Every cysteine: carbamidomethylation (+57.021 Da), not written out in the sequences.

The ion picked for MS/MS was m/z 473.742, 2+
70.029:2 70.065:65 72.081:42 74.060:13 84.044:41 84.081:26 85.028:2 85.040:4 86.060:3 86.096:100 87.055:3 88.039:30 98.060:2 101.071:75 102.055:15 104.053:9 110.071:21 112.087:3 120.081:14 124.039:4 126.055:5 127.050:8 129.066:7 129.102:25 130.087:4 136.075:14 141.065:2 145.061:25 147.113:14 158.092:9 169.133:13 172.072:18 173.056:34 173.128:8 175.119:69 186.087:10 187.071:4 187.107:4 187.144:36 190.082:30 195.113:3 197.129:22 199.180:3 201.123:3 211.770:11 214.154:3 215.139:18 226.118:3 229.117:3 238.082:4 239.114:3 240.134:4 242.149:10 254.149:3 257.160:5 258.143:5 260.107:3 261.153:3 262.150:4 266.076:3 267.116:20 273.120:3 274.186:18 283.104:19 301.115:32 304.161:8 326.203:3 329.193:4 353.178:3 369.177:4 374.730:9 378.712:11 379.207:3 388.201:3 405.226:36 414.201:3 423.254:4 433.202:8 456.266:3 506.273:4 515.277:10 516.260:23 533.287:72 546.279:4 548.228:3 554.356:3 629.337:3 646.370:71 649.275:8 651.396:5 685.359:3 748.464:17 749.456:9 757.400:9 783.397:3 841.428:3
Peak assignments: 72.08 (immonium V), 84.04 (immonium Q-NH3), 86.10 (immonium L/I), 88.04 (a1), 101.07 (immonium Q), 104.05 (immonium M), 112.09 (immonium R-NH3), 145.06 (a2), 158.09 (y1-NH3), 173.06 (b2), 175.12 (y1), 186.09 (internal-GQ), 214.15 (internal-QL-CO), 242.15 (internal-QL), 257.16 (y2-NH3), 260.11 (internal-QM), 273.12 (a3), 274.19 (y2), 283.10 (b3-H2O), 301.12 (b3), 379.21 (y6-NH3²⁺), 388.20 (y3-NH3), 405.23 (y3), 414.20 (b4), 515.28 (y4-H2O), 516.26 (y4-NH3), 533.29 (y4), 646.37 (y5), 757.40 (y6-NH3)
Assignment: DGQLQMVR
Assignment confidence: firm, 99%
PTMs: none; Backbone bonds with an ion: 6 of 7; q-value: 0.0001

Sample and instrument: Species sampled: Homo sapiens. The sample was digested using trypsin. MS/MS on Q Exactive HF, fragmentation by HCD.